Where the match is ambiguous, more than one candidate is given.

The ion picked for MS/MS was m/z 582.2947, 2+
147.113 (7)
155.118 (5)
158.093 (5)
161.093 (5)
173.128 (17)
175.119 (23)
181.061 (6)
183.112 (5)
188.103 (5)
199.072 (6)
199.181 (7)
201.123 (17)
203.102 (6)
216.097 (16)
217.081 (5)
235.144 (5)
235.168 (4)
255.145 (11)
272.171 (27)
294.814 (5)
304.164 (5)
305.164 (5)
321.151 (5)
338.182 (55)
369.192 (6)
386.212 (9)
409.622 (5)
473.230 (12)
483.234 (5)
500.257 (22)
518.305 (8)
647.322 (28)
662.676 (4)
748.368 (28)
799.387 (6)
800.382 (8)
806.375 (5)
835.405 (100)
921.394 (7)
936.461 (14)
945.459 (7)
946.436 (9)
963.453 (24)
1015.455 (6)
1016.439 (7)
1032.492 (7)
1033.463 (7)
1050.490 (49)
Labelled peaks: {"175.119": "y1 +R", "272.171": "y2 +P", "386.212": "y3 +N", "500.257": "y4 +N", "647.322": "y5 +F", "748.368": "y6 +T", "835.405": "y7 +S", "963.453": "y8 +Q", "1050.490": "y9 +S", "201.123": "b2 +IS", "158.093": "y1-NH3", "255.145": "y2-NH3", "369.192": "y3-NH3", "483.234": "y4-NH3", "945.459": "y8-H2O", "946.436": "y8-NH3", "473.230": "y8-H2O 2+", "1032.492": "y9-H2O", "1033.463": "y9-NH3", "183.112": "b2-H2O", "173.128": "a2", "188.103": "internal SQ-CO", "216.097": "internal SQ"}
Best match: ISQSTFNNPR
Match confidence: 99%
Molecular formula: C49H78N16O17; Precursor error: +1.5 ppm; Intensity explained: 69%; Cleavages seen: 9 of 9; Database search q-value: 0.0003; Species: Homo sapiens; Neutral mass: 1162.575 Da; Residues the ladder does not order: none

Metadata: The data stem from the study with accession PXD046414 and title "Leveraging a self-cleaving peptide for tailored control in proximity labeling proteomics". Organism(s): Homo sapiens. Sample details: material: cells; extract: streptavidin pull-down of biotinylated proteins. The proteins had been digested by trypsin. The measurements were made on Q Exactive HF. Fragment peaks have been charge-reduced to 1+ wherever their charge could be determined.